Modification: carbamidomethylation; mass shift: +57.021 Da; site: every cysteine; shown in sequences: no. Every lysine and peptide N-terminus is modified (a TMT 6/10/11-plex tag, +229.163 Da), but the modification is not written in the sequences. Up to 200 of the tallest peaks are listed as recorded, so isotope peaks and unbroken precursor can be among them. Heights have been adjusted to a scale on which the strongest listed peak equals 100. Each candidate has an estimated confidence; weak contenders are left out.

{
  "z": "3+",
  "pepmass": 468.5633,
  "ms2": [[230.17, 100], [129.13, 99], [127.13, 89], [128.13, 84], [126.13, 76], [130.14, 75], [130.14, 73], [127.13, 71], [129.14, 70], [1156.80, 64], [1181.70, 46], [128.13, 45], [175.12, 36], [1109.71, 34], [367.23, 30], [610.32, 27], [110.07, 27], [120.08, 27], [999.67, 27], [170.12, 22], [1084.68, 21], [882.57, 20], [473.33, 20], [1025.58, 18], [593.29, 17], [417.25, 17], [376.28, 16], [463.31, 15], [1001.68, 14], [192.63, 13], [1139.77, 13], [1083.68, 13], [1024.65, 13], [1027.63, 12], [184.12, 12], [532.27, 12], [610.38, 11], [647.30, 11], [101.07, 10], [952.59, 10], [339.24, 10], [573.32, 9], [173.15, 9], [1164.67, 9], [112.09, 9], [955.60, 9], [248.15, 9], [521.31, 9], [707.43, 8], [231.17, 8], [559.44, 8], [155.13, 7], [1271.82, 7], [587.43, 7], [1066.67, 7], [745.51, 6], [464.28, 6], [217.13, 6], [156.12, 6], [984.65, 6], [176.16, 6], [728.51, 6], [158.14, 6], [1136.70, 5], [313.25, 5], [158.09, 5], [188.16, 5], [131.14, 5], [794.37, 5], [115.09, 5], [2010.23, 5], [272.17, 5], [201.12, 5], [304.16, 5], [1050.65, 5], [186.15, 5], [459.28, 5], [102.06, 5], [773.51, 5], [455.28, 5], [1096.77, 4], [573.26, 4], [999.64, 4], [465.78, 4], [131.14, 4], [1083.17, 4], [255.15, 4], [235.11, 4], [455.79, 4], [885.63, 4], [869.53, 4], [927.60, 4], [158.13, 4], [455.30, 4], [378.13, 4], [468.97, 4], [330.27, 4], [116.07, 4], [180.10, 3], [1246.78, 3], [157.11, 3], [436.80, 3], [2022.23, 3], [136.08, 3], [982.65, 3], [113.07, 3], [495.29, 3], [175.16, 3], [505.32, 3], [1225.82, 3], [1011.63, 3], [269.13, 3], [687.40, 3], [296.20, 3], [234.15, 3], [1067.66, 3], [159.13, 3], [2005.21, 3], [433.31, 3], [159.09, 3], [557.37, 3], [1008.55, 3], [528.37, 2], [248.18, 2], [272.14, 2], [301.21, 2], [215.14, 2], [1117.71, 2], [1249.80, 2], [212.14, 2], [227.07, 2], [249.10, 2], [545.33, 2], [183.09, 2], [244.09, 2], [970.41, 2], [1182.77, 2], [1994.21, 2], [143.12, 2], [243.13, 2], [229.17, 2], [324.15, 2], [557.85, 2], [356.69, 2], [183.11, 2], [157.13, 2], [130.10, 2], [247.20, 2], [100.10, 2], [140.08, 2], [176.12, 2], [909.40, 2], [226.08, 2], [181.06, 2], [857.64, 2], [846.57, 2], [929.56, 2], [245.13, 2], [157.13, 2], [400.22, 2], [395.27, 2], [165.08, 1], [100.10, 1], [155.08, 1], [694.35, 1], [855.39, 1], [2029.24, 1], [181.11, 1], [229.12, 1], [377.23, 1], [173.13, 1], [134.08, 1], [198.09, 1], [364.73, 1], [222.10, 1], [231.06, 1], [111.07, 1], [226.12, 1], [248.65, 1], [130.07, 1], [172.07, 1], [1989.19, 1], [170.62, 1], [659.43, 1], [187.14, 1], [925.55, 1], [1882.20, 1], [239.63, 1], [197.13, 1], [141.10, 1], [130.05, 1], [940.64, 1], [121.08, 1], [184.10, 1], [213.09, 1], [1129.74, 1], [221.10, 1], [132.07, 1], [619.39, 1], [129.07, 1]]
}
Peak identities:
101.07 imm. Q
102.06 imm. E
110.07 imm. H
111.07 imm. H 13C
112.09 imm. R-NH3
120.08 imm. F
121.08 imm. F 13C
126.13 tag reporter
127.13 tag reporter
127.13 tag reporter
128.13 tag reporter
128.13 tag reporter
129.13 tag reporter
129.14 tag reporter
130.14 tag reporter
130.14 tag reporter
131.14 tag reporter
131.14 tag reporter
157.11 y1-H2O
158.09 y1-NH3
175.12 y1
176.12 y1 13C
184.12 b1 2+
230.17 cleaved tag
231.17 cleaved tag 13C
239.63 b2-NH3 2+
248.15 b2 2+
248.65 b2 2+ 13C
304.16 y2
339.24 a1
367.23 b1
378.13 int. DFD
400.22 y3-NH3
417.25 y3
495.29 b2
532.27 y4
593.29 b3-NH3
610.32 b3
647.30 y5
794.37 y6
855.39 b5-NH3
909.40 y7
970.41 b6-NH3
Proposed peptides:
  HQDFDDLER, probability 0.99
PTMs: only the fixed ones; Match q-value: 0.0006; Neutral mass: 1402.668 Da

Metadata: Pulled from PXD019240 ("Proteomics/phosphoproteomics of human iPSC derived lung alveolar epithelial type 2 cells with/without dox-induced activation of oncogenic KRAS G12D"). Organism: Homo sapiens. Experimental condition: strain: iPSC line with NKX2-1 GFP and SFTPC tdTomato reporters; material: iPSC-derived alveolar epithelial type 2 cells; genotype: doxycycline-inducible KRAS G12D in AAVS1; extract: whole proteome; tmt mix: doxycycline vs vehicle. Protease: trypsin. The instrument used was Q Exactive HF-X. These are deconvoluted peaks, so an ion of higher charge, the precursor included, can appear at its 1+ m/z.